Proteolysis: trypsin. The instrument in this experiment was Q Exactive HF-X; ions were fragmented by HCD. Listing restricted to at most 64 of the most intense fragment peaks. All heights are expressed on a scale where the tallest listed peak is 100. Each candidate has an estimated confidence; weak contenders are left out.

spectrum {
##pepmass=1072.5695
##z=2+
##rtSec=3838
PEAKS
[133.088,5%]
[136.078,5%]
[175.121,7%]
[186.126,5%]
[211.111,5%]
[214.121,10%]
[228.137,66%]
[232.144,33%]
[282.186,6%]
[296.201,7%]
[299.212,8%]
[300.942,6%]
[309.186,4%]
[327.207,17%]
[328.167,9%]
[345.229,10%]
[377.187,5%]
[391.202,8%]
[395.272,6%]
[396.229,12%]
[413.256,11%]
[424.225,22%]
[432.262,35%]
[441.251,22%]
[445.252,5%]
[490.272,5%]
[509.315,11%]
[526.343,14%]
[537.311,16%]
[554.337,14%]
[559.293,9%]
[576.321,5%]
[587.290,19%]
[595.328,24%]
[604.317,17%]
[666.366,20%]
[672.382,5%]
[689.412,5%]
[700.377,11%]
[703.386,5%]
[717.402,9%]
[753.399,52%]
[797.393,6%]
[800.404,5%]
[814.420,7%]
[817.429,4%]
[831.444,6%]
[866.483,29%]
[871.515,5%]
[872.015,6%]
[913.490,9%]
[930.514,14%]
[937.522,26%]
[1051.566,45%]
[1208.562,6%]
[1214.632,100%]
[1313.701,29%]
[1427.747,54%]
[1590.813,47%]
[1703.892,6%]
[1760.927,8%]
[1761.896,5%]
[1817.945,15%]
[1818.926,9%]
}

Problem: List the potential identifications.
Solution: INVGGLYNVYNALSAYSIGR (confidence 90%)

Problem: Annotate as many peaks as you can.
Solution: 136.078 (immonium Y), 175.121 (y1), 186.126 (int NV-CO), 211.111 (b2-NH3), 214.121 (int NV), 228.137 (b2), 232.144 (y2), 299.212 (a3), 327.207 (b3), 328.167 (int NVGG), 345.229 (y3), 377.187 (int YNV), 391.202 (int LYN), 413.256 (a5), 424.225 (b5-NH3), 432.262 (y4), 441.251 (b5), 490.272 (int LYNV), 526.343 (a6), 537.311 (b6-NH3), 554.337 (b6), 595.328 (y5), 666.366 (y6), 689.412 (a7), 700.377 (b7-NH3), 717.402 (b7), 753.399 (y7), 814.420 (b8-NH3), 831.444 (b8), 866.483 (y8), 913.490 (b9-NH3), 930.514 (b9), 937.522 (y9), 1051.566 (y10), 1214.632 (y11), 1313.701 (y12), 1427.747 (y13), 1590.813 (y14), 1703.892 (y15), 1760.927 (y16), 1817.945 (y17)